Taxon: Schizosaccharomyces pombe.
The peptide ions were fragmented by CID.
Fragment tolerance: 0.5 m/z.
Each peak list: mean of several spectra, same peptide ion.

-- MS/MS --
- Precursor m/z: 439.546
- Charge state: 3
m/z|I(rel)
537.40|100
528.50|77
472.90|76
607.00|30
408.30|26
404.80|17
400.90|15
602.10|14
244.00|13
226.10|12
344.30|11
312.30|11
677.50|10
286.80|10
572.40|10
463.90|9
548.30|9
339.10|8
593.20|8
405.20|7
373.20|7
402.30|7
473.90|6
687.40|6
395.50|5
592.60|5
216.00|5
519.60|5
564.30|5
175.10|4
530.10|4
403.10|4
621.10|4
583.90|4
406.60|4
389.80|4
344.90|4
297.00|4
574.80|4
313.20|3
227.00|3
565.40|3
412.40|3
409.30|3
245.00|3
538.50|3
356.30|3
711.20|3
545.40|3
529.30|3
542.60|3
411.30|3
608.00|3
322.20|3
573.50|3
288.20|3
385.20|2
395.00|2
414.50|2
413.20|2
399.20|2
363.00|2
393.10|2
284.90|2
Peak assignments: 175.10 = y1 | 226.10 = b2-H2O | 244.00 = b2 | 286.80 = y4++ | 312.30 = y2 | 344.30 = y5++ | 400.90 = y6++ | 408.30 = y3-NH3 | 409.30 = y3-NH3 iso1 | 463.90 = y8-H2O++ | 472.90 = y8++ | 528.50 = y9-H2O++ | 537.40 = y9++ | 572.40 = y4 | 573.50 = y4 iso1 | 602.10 = y10++ | 687.40 = y5
Assignment: NEEGSLDFLHR
Assignment confidence: 0.99
Lower-ranked matches: none close
PTMs: none | Chemical formula: C56H85N17O20 | Calculated monoisotopic mass: 1315.6157 Da | Matched intensity: 63% | Cleavages seen: 8 of 10 | Source protein: Cytosolic neutral trehalase (ntp1, O42893) | Protein positions: 355-365 | Taxon: Schizosaccharomyces pombe | Residues whose order the peaks leave open: G4-S5, F8-L9